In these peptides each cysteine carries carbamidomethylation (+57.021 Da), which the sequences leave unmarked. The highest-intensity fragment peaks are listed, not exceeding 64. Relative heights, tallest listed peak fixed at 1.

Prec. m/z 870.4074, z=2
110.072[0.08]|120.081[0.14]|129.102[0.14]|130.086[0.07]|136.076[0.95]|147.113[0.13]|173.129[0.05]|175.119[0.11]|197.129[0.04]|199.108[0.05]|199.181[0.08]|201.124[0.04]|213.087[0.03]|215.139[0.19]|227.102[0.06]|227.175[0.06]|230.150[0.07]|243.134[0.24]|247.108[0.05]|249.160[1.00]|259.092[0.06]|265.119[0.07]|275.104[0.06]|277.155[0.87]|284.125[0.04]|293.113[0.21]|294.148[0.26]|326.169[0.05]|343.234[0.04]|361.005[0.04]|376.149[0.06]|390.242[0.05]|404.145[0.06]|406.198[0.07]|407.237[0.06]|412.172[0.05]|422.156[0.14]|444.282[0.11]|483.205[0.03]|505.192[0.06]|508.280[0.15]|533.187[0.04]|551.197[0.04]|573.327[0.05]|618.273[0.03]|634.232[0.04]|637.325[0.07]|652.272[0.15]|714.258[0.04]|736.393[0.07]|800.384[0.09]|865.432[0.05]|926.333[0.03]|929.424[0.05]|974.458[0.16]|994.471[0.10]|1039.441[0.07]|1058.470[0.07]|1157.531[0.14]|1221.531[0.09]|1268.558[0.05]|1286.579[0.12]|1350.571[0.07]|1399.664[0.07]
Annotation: y1 +K at 147.113; y2 +M[+15.9949] at 294.148; y3 +I at 407.237; y4 +T at 508.280; y5 +E at 637.325; y6 +Y at 800.384; y7 +E at 929.424; y8 +E at 1058.470; y9 +Y at 1221.531; y10 +E at 1350.571; b2 +YL at 277.155; b3 +I at 390.242; y1-H2O at 129.102; y1-NH3 at 130.086; y2-CH4SO at 230.150; y3-CH4SO at 343.234; y4-CH4SO at 444.282; y5-CH4SO at 573.327; y7-CH4SO at 865.432; y8-CH4SO at 994.471; y9-CH4SO at 1157.531; y10-CH4SO at 1286.579; y11-CH4SO at 1399.664; a2 at 249.160; int TI-H2O at 197.129; int LI-CO at 199.181; int TI at 215.139; int LI at 227.175; int IE at 243.134; int EE at 259.092; int EY-CO at 265.119; int EY-H2O at 275.104; int EY at 293.113; int EYE-H2O at 404.145; int IEY at 406.198; int EYE at 422.156; int EYEE at 551.197; imm Y at 136.076
Candidate: YLIEYEEYETIM[+15.9949]K, high, 99%
Mods: oxidation on M12 | Precursor error: -0.5 ppm | Bonds covered: 11 of 12 | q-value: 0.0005 | Precursor neutral mass: 1738.800 Da | Residues the ladder does not order: Y1-L2

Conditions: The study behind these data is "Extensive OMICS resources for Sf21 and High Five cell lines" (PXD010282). Species in the dataset: Spodoptera frugiperda and Trichoplusia ni. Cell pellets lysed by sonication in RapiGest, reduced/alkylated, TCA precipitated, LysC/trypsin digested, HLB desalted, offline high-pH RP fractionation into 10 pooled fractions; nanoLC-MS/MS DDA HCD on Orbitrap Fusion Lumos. The sample: strain: Sf21; material: cells; extract: tryptic peptides, high pH reversed-phase prefractionated; method: MaxQuant Andromeda peak list, HCD FTMS. The peptides come from proteins digested with trypsin. Fragment peaks have been charge-reduced to 1+ wherever their charge could be determined.